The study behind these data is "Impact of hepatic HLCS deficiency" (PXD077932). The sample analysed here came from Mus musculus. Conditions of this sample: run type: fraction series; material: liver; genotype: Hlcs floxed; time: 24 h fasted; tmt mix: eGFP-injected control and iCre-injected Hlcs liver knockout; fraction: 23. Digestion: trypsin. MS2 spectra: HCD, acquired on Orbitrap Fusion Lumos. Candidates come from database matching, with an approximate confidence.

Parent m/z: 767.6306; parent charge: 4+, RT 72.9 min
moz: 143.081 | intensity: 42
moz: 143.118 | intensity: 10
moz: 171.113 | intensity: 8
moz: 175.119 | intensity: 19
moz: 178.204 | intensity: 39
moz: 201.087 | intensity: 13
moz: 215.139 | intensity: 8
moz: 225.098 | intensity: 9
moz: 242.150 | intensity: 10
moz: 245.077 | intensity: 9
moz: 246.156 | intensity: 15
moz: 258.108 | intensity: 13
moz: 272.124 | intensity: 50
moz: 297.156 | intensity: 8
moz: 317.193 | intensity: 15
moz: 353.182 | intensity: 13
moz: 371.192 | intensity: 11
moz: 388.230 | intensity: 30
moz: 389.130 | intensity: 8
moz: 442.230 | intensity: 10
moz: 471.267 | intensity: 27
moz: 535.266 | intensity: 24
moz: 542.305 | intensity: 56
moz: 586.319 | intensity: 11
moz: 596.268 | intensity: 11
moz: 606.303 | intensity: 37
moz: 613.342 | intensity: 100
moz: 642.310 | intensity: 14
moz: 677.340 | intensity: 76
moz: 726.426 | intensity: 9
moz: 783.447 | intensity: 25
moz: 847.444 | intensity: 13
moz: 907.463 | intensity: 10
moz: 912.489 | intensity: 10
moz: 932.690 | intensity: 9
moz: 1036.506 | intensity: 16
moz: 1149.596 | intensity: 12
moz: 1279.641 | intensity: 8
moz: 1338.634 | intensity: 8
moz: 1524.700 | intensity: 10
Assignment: AAELGAELGAQAISHLEEVSDEGIAAM(ox)AAAR - probable
Mods: oxidation on M27
Calculated monoisotopic mass: 3066.4928 Da
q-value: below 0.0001
What each peak is: {"613.342": "y7-CH4SO", "677.340": "y7", "542.305": "y6-CH4SO", "272.124": "b3", "143.081": "b2", "606.303": "y6", "388.230": "y4", "471.267": "y5-CH4SO", "783.447": "y9-CH4SO", "535.266": "y5", "175.119": "y1", "317.193": "y3", "246.156": "y2", "642.310": "b7", "847.444": "y9", "258.108": "internal GAE", "201.087": "internal AE", "371.192": "internal AELG", "912.489": "y10-CH4SO", "143.118": "internal LG-CO", "242.150": "internal LGA", "442.230": "b5", "245.077": "internal DE", "726.426": "y8-CH4SO", "225.098": "internal SH", "171.113": "internal LG", "389.130": "internal SDEG"}